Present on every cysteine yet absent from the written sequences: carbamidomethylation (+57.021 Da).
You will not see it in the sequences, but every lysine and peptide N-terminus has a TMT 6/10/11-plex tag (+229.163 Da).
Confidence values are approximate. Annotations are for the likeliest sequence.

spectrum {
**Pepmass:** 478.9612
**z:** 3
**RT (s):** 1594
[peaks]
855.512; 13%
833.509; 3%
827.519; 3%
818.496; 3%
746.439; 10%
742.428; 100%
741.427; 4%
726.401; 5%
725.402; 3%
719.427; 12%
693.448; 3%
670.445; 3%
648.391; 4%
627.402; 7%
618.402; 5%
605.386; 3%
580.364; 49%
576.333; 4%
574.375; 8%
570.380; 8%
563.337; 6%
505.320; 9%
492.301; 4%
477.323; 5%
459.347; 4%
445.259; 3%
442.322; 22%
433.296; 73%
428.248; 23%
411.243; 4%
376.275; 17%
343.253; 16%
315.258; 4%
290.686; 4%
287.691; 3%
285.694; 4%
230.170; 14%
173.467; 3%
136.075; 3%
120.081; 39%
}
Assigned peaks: 742.43 is b(5), 433.30 is y(2), 580.36 is y(3), 120.08 is immonium F, 442.32 is b(2), 376.28 is y(1), 343.25 is b(1), 230.17 is whole tag, 855.51 is b(6), 570.38 is b(3), 627.40 is b(4), 563.34 is y(3)-NH3, 315.26 is a(1), 290.69 is y(3)^2, 725.40 is b(5)-NH3, 827.52 is a(6), 693.45 is y(4)
Sequence: IVQGDIFGK
ID confidence: very high, 99%
Could also be: -
Molecular formula: C61[13C]8H113N13[15N]2O17
Precursor error: -2.1 ppm
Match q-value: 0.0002
Source protein: Fumarylacetoacetase-like C-terminal domain-containing protein (CTHT_0057330, G0SCI3)
Position in protein: 39-47
Protein's organism: Chaetomium thermophilum
Observed mass: 1433.862 Da
Residues whose order the peaks leave open: none

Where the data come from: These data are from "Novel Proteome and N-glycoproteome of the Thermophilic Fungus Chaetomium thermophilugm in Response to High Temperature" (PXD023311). organism=Thermochaetoides thermophila. Sample details: strain: CGMCC 3.17990; material: mycelium; medium: CCM medium; time: 3 days growth; temperature: 30, 50 and 55 °C mixed in one TMT set; fraction: 15. The proteins underwent trypsin digestion. The fragmentation method was HCD, and the measurements were made on Q Exactive Plus.